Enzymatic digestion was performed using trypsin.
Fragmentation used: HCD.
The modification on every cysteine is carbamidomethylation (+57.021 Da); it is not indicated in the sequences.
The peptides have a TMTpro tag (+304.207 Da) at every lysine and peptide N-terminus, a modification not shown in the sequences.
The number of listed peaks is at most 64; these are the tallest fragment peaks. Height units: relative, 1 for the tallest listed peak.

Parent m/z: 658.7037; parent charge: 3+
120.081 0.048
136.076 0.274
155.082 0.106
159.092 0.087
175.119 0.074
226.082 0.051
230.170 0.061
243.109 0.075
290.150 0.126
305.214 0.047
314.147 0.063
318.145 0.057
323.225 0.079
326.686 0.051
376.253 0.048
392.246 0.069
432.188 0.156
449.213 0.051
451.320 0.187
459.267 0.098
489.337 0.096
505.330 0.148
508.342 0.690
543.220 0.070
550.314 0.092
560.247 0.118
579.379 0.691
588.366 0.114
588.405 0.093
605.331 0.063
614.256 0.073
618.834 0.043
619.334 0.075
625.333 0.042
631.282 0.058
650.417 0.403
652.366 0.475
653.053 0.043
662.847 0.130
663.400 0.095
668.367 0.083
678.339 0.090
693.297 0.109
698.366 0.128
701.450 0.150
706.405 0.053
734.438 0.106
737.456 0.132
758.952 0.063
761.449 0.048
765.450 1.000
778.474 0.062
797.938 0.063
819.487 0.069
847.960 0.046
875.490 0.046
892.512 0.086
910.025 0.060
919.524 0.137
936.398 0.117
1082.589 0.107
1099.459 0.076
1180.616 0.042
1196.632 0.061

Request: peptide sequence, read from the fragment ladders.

Given a precursor m/z of 658.7037 and a charge of 3+, the neutral mass equals 1973.089 Da.

y fragments, read from the C-terminus, starting with one water and one proton (19.018):
y1 451.320: +432.302 = K(+304.21)
y2 508.342: +57.022 = G
y3 579.379: +71.037 = A
y4 650.417: +71.038 = A
y5 778.474: +128.057 = Q
y6 892.512: +114.038 = N
Delta mass, final y ion to intact peptide (MH+): 1081.58 = an unassigned stretch

b series, reading in from the N-terminus, initial value a proton (1.007):
b1 392.246: +391.239 = S with the terminal +304.21
b2 505.330: +113.084 = L/I
b3 652.366: +147.036 = M(+15.99)
b4 765.450: +113.084 = L/I
b6 919.524: +154.074 = a gap consistent with G + P
b7 1082.589: +163.065 = Y
b8 1196.632: +114.043 = N

The steps fix SLM(+15.99)L<154.074>YNQAAGK, where a mass stands for residues that they leave open. I and L are not distinguished.

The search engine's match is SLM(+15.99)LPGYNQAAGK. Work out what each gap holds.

- PG: calculated 154.074, observed 154.074
Whole peptide: calculated 1973.090 Da, measured 1973.089.

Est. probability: 99%
What each peak is: imm. Y (136.076); internal PG (155.082); internal NQ (243.109); whole tag (305.214); internal NQA (314.147); internal PGY (318.145); b1 (392.246); internal PGYN (432.188); y1 (451.320); b2 (505.330); y2 (508.342); internal PGYNQ (560.247); y3 (579.379); b3-CH4SO (588.366); y9^2+ (605.331); internal PGYNQA (631.282); y4 (650.417); b3 (652.366); b4-CH4SO (701.450); a4 (737.456); y5-NH3 (761.449); b4 (765.450); y5 (778.474); y6-NH3 (875.490); y6 (892.512); b6 (919.524); b7 (1082.589); b8 (1196.632)